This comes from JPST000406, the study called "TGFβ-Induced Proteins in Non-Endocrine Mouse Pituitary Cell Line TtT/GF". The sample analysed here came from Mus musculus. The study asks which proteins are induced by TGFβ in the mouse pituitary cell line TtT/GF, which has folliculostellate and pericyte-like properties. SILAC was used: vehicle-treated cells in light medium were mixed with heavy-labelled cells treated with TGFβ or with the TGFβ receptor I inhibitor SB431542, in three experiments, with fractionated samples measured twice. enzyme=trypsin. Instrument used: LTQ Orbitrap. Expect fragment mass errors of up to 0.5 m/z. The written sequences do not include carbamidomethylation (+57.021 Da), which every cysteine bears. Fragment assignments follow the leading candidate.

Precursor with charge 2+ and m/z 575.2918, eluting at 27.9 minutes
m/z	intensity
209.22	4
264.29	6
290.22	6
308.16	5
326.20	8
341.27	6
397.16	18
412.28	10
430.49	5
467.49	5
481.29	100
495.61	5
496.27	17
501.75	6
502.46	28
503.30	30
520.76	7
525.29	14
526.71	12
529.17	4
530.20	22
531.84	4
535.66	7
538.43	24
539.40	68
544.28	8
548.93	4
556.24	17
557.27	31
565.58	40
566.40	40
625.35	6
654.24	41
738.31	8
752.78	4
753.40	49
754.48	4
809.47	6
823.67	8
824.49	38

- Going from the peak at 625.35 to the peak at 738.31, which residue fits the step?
  The gap comes to 112.96. The residue that fits is leucine or isoleucine (L/I), residue mass 113.08.

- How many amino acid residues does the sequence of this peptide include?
  The peptide is 10 residues long.

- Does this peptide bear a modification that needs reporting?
  Yes. To report: a heavy SILAC label on R10.

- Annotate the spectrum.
  * 481.29 = y8^2+
* 753.40 = y6
* 654.24 = y5
* 566.40 = parent-H2O^2+
* 824.49 = y7
* 397.16 = b4
* 496.27 = b5
* 525.29 = y4
* 412.28 = y3
* 326.20 = b3
* 738.31 = b7
* 341.27 = y2
* 625.35 = b6
* 809.47 = b8
* 308.16 = b3-H2O
* 531.84 = y9^2+
* 754.48 = y6 isotope

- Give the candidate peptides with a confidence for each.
  * STHAVELACR(+6.02) (prob. 99%)

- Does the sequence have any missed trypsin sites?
  None present.

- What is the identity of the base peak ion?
  m/z 481.29 represents y8^2+, namely the last 8 residues (HAVELACR), charge 2+.